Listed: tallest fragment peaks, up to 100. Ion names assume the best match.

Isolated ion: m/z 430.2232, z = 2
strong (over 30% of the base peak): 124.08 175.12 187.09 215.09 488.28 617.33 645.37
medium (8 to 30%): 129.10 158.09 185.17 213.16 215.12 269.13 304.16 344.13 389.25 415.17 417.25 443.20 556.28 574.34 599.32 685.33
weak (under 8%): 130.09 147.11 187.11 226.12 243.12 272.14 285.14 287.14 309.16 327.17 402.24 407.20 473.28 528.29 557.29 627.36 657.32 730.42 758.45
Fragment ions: no assignments
Possible sequences: unidentified
Precursor neutral mass: 858.432 Da

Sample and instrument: In terms of species, the sample is from Arabidopsis thaliana. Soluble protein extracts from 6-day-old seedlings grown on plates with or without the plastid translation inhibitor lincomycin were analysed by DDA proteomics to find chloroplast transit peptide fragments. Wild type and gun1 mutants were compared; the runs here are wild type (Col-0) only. Conditions of this sample: strain: Col-0; genotype: wild type; material: seedlings (cotyledons); treatment: lincomycin; time: 6 days after sowing; extract: soluble protein fraction. Proteins were cut into peptides with trypsin. Acquisition instrument: Q Exactive.